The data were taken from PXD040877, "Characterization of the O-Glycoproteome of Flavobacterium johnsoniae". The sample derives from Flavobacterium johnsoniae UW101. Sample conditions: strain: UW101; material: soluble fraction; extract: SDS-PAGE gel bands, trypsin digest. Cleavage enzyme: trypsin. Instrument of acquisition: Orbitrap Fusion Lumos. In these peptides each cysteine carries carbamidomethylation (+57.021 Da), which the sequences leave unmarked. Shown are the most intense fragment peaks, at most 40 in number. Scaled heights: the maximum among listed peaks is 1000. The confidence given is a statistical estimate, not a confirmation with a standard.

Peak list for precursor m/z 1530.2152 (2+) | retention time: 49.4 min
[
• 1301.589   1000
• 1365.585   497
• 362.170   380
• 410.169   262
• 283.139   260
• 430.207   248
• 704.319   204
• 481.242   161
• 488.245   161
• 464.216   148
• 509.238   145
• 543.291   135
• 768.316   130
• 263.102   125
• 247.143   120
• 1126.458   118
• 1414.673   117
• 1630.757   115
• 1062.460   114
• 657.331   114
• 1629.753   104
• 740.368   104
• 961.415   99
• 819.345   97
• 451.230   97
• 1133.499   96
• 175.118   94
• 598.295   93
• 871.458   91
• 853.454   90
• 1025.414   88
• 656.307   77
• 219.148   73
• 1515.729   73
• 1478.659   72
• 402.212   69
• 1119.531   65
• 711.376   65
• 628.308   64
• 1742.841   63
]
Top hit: VFDFFPAPGQFINTLPAATAADTDETM[Oxidation]R (90%)
Formula: C138H203N33O44S
Error: -7.3 ppm
Matched intensity: 84%
Backbone bonds with an ion: 10 of 27
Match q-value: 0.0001
Protein match: PKD domain containing protein (Fjoh_1873, A5FIR6)
Species: Flavobacterium johnsoniae
Precursor neutral mass: 3058.416 Da
Residues the ladder does not order: V1-F2, P6-T14, P16-A18, A20-D22, T23-M27
Marked peaks: y1 = 175.118, a2 = 219.148, b2 = 247.143, internal-PGQ = 283.139, b3 = 362.170, internal-FDF = 410.169, internal-PGQF = 430.207, internal-PAPGQ = 451.230, a4 = 481.242, y4-CH4SO = 488.245, b4 = 509.238, internal-PGQFI = 543.291, internal-PAPGQF = 598.295, a5 = 628.308, b5 = 656.307, internal-PGQFIN = 657.331, y6-CH4SO = 704.319, y6 = 768.316, y7-CH4SO = 819.345, y9-CH4SO = 961.415, y9 = 1025.414, y10-CH4SO = 1062.460, y10 = 1126.458, y11-CH4SO = 1133.499, y13-CH4SO = 1301.589, y13 = 1365.585, y14-CH4SO = 1414.673, y14 = 1478.659, y15-CH4SO = 1515.729, y17-CH4SO = 1742.841